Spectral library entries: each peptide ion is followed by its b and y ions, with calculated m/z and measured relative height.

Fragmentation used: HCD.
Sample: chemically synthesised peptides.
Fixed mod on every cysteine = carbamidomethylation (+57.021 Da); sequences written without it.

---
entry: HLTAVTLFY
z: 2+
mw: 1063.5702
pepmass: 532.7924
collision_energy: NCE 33
mzs: [883.50, 736.44, 623.35, 522.30, 423.24, 352.20, 329.15, 312.18, 251.15, 182.08]
intensities: [0.08, 0.38, 0.43, 0.22, 0.10, 0.07, 0.39, 0.03, 0.16, 1.00]
ann: ["b8", "b7", "b6", "b5", "b4", "b3", "y2", "b6++", "b2", "y1"]

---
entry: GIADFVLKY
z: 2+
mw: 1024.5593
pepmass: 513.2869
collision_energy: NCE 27
mzs: [855.46, 844.49, 784.42, 716.40, 669.40, 603.31, 522.33, 484.78, 428.23, 423.26, 357.18, 335.20, 310.18, 242.15, 182.08, 171.11]
intensities: [1.00, 0.01, 0.26, 0.06, 0.21, 0.12, 0.10, 0.01, 0.02, 0.20, 0.06, 0.02, 0.34, 0.11, 0.18, 0.53]
ann: ["y7", "b8", "y6", "b7", "y5", "b6", "y4", "y8++", "y7++", "y3", "b4", "y5++", "y2", "b3", "y1", "b2"]

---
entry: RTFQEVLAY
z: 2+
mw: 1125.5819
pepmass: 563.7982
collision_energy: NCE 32
mzs: [945.52, 874.48, 761.39, 662.33, 533.28, 437.74, 405.22, 381.20, 366.20, 331.67, 267.15, 258.16, 253.12, 182.08]
intensities: [0.40, 0.75, 1.00, 0.90, 0.12, 0.01, 0.04, 0.08, 0.02, 0.14, 0.04, 0.01, 0.34, 0.74]
ann: ["b8", "b7", "b6", "b5", "b4", "b7++", "b3", "b6++", "y3", "b5++", "b4++", "b2", "y2", "y1"]

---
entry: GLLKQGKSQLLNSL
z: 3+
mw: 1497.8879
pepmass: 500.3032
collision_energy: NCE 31
mzs: [1053.64, 940.56, 812.50, 725.47, 684.40, 640.89, 597.37, 583.87, 544.31, 540.35, 527.32, 470.78, 446.26, 412.29, 406.75, 333.18, 284.20, 219.13, 171.11, 132.10]
intensities: [0.04, 0.05, 0.04, 0.11, 0.30, 0.53, 0.13, 0.50, 0.02, 0.18, 0.73, 0.32, 0.02, 0.10, 0.04, 0.07, 0.33, 0.89, 0.44, 1.00]
ann: ["b10", "b9", "b8", "b7", "b13++", "b12++", "b6", "b11++", "y10++", "b5", "b10++", "b9++", "y4", "b4", "b8++", "y3", "b3", "y2", "b2", "y1"]